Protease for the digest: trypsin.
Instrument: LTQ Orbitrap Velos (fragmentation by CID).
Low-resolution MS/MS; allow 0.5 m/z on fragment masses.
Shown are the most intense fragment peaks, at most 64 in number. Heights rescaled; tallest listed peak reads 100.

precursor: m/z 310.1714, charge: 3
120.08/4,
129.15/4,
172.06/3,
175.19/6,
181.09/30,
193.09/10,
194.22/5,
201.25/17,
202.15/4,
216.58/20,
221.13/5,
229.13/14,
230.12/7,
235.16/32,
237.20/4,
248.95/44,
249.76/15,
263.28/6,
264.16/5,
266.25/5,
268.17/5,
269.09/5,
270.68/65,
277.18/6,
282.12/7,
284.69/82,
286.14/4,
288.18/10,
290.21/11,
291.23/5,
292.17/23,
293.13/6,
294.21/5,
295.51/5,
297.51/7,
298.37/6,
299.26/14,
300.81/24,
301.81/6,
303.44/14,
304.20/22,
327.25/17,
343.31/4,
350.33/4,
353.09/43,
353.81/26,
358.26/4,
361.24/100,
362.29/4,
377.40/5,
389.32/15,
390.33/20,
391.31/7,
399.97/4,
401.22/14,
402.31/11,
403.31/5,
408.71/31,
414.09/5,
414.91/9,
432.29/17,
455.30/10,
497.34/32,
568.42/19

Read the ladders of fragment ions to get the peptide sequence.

Precursor neutral mass is 927.492 Da (m/z 310.1714, charge state 3+).

y series, reading in from the C-terminus, initial value water plus a proton (19.018):
y1 175.19: +156.17 = R
y2 304.20: +129.01 = E
y3 361.24: +57.04 = G
y4 432.29: +71.05 = A
Last y ion to MH+: 496.21 = an unresolved gap

The b series is read from the N-terminus and starts from a proton (1.007):
b2 237.20: +236.19 = maybe H + V; order not shown
b3 350.33: +113.13 = L/I
b4 497.34: +147.01 = F
b5 568.42: +71.08 = A
Remainder from the last b ion to MH+ minus water: 342.07 = maybe R + W; order not shown

That gives (236.19 Da)LFAGER; these steps do not settle the rest. L is written for L/I.

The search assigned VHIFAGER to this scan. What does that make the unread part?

VH weighs 236.127, for the gap of 236.19.
Peptide mass: 927.493 Da (calculated).

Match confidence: 0.99
Annotated peaks: y3 (361.24) | b5 2+ (284.69) | b4 2+ (248.95) | b4 (497.34) | y2 (304.20) | y4 2+ (216.58) | b5 (568.42) | y4 (432.29) | y5 2+ (290.21) | y1 (175.19) | y3 isotope (362.29) | b3 (350.33) | b2 (237.20) | imm(F) (120.08)